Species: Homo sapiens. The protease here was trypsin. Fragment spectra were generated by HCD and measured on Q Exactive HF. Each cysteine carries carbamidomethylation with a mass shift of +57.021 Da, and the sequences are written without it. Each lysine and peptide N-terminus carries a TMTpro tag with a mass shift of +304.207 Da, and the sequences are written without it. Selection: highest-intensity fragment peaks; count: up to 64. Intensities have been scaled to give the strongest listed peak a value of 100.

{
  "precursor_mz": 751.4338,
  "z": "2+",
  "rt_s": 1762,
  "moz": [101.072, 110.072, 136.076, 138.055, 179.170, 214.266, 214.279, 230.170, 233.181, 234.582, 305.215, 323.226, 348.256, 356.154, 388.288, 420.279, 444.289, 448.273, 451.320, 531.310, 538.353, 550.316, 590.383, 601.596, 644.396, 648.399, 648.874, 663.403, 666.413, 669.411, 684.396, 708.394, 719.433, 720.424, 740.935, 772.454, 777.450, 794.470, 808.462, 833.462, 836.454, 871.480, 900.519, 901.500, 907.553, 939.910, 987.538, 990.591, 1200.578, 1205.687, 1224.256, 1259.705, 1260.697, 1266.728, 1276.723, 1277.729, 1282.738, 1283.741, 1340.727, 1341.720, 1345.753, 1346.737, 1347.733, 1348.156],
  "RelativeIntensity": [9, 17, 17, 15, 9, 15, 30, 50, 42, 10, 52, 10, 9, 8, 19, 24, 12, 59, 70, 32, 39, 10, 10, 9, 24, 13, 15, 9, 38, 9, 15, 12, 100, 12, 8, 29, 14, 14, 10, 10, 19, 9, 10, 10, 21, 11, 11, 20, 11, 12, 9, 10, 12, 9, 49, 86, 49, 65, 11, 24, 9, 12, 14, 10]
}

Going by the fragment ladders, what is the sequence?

Converting the precursor at m/z 751.4338 (2+) to neutral mass gives 1500.853 Da.

y-ion series, C-terminus onward, starting at 19.018 (water plus a proton):
y1 451.320: +432.302 = K(+304.21)
y2 538.353: +87.033 = S
y3 666.413: +128.060 = Q
y4 794.470: +128.057 = Q
y5 907.553: +113.083 = L/I
Subtracting the last y ion from MH+: 594.31 = an open gap

Starting from a proton (1.007), the b series reads from the N-terminus:
b1 448.273: +447.266 = E(+14.02) with the terminal +304.21
b3 708.394: +260.121 = perhaps L/I + M(+15.99), or P + Y (order unknown)
b4 836.454: +128.060 = Q
MH+ less water exceeds the last b ion by 647.40, corresponding to an open gap

From b 448.273, y 907.553 and the neutral mass: 147.04 = M(+15.99)

The sequence assigned to this spectrum is E[+14.0157]M[+15.9949]LQQSK, and its computed mass is 1500.847 Da. The ladders do not distinguish L from I.

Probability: 90%
Annotated peaks: 101.072 is immonium Q, 305.215 is tag ion, 420.279 is a(1), 448.273 is b(1), 451.320 is y(1), 531.310 is b(2)-CH4SO, 538.353 is y(2), 644.396 is b(3)-CH4SO, 648.399 is y(3)-H2O, 666.413 is y(3), 708.394 is b(3), 719.433 is prec-CH4SO 2+, 772.454 is b(4)-CH4SO, 777.450 is y(4)-NH3, 794.470 is y(4), 808.462 is a(4), 836.454 is b(4), 907.553 is y(5), 987.538 is b(6)-CH4SO, 990.591 is y(6)-CH4SO